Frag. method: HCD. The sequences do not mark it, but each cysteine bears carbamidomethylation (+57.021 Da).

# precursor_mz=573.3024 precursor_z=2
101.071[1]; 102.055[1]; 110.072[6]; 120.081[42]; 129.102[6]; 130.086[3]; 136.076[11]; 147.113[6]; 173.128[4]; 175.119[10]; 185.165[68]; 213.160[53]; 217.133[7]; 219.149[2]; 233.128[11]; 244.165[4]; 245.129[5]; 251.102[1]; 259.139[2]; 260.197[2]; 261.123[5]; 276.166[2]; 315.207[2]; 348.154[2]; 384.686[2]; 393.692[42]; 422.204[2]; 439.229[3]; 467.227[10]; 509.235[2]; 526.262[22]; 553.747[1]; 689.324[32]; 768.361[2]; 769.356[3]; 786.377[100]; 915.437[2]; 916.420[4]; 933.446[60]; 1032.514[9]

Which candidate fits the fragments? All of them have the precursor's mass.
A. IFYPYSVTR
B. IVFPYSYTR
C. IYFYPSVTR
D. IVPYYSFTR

B, that is, IVFPYSYTR. b and y ions that find a matching peak: 3 for A, 11 for B, 3 for C and 6 for D.

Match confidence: 99%
Marked peaks: {"y6": 786.38, "a2": 185.17, "y7": 933.45, "b2": 213.16, "y6++": 393.69, "imm. F": 120.08, "y5": 689.32, "y4": 526.26, "imm. Y": 136.08, "int. PY-CO": 233.13, "y1": 175.12, "y7++": 467.23, "y8": 1032.51, "int. FP-CO": 217.13, "int. PY": 261.12, "int. FP": 245.13, "y7-NH3": 916.42, "y6-NH3": 769.36, "y3": 439.23, "y6-H2O++": 384.69, "y7-H2O": 915.44, "int. PYS": 348.15, "y2": 276.17, "y4-NH3": 509.24, "y6-H2O": 768.36, "y2-NH3": 259.14, "y3-NH3": 422.20, "int. YS": 251.10}